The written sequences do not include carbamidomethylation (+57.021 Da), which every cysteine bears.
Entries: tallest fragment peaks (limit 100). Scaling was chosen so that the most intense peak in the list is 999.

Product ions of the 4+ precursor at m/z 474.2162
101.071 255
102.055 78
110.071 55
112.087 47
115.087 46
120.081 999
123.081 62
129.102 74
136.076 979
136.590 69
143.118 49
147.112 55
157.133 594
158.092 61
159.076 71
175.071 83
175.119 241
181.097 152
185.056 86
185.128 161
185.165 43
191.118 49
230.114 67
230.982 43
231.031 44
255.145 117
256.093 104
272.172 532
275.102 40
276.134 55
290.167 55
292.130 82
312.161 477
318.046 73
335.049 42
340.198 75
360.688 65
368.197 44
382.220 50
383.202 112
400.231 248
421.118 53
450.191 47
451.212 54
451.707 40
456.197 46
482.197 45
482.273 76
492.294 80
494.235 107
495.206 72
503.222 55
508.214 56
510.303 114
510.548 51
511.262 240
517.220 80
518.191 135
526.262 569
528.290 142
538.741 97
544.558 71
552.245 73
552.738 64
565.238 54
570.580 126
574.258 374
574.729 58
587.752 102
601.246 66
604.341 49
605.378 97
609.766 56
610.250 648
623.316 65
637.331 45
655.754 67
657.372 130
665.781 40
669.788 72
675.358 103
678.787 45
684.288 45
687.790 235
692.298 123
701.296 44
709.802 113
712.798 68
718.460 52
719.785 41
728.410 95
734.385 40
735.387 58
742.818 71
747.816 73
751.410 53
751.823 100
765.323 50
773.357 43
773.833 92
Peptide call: ALYQAEAFTADFQQPR and a calcium ion in place of two protons (+37.947 Da), position not fixed by the fragments
Probability: 0.90
Organism: Mus musculus
Measured neutral mass: 1892.836 Da
Peaks accounted for:
  175.119 y1 +R
  272.172 y2 +P
  136.590 y2 2+
  400.231 y3 +Q
  528.290 y4 +Q
  675.358 y5 +F
  450.191 y7 2+ +AD[+37.9469]
  609.766 y10 2+ +AFT
  709.802 y12 2+ +AE
  773.833 y13 2+ +Q
  185.128 b2 +AL
  158.092 y1-NH3
  255.145 y2-NH3
  382.220 y3-H2O
  383.202 y3-NH3
  511.262 y4-NH3
  565.238 y9-H2O 2+
  601.246 y10-NH3 2+
  701.296 y12-NH3 2+
  765.323 y13-NH3 2+
  157.133 a2
  276.134 int. FQ
  292.130 int. YQ
  101.071 imm. Q
  102.055 imm. E
  112.087 imm. R-NH3
  120.081 imm. F
  136.076 imm. Y

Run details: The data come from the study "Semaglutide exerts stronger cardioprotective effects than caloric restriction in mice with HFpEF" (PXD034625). The sample material stems from Mus musculus. Sample conditions: material: blood plasma. Digestion of the proteins employed trypsin. Fragmentation = HCD.